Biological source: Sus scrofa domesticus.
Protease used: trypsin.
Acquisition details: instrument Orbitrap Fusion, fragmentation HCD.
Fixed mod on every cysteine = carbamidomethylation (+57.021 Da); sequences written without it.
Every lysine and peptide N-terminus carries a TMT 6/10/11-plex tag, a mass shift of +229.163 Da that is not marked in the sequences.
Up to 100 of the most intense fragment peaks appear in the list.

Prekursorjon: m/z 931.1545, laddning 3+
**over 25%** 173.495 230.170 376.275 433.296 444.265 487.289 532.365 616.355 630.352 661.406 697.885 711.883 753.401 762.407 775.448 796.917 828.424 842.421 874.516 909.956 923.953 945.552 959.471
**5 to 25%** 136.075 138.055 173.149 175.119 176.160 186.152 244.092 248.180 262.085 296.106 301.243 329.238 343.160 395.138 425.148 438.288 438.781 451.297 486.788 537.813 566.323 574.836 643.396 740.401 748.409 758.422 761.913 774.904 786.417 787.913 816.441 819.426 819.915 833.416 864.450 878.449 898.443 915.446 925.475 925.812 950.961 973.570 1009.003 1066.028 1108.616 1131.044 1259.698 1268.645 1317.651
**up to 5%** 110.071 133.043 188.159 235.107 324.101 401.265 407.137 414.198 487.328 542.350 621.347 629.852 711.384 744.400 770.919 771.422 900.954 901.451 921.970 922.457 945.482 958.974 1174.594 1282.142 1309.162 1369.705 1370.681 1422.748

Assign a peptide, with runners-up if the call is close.
VDKGDTGQYTCYAVNEVGK
Estimated probability: 0.99
Alternatives: -

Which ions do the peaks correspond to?
y(5) = 775.448 | b(5) 2+ = 487.289 | y(2) = 433.296 | whole tag = 230.170 | b(8) 2+ = 630.352 | b(11) 2+ = 842.421 | y(3) = 532.365 | b(13) 2+ = 959.471 | b(9) 2+ = 711.883 | y(6) = 874.516 | b(10) 2+ = 762.407 | b(12) 2+ = 923.953 | y(7) = 945.552 | y(4) = 661.406 | b(2) = 444.265 | y(1) = 376.275 | b(10)-H2O 2+ = 753.401 | b(11)-H2O 2+ = 833.416 | precursor-NH3 3+ isotope = 925.812 | b(5) = 973.570 | b(1) = 329.238 | y(8) = 1108.616 | imm. Y = 136.075 | a(1) = 301.243 | b(14) 2+ = 1009.003 | b(7) 2+ = 566.323 | y(5)-NH3 = 758.422 | b(8) = 1259.698 | int. NE = 244.092 | int. CYA = 395.138 | b(15) 2+ = 1066.028 | b(6) 2+ = 537.813 | precursor-NH3 3+ = 925.475 | int. CY-CO = 296.106 | y(9) = 1268.645 | b(13)-NH3 2+ = 950.961 | b(12)-NH3 2+ = 915.446 | y(4)-H2O = 643.396 | int. VNE = 343.160 | int. YTC = 425.148 | int. TC = 262.085 | int. CY = 324.101 | b(9) = 1422.748 | b(3) 2+ = 401.265 | y(17) 2+ = 1174.594 | int. AVNE = 414.198 | b(8)-H2O 2+ = 621.347 | y(10) = 1369.705 | imm. C(cam) = 133.043 | int. YTC-H2O = 407.137 | int. YA = 235.107

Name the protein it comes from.
Titin (A0A480SN35), residues 3682 to 3700 (other genes whose proteins hold it: 4).

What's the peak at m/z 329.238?
m/z 329.238 represents b(1), namely the first residue (V), charge 1+.

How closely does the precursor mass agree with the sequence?
Using the theoretical m/z of 931.1562, one obtains an error of -1.8 ppm.

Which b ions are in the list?
b1, b2, b3, b5, b6, b7, b8, b9, b10, b11, b12, b13, b14 and b15.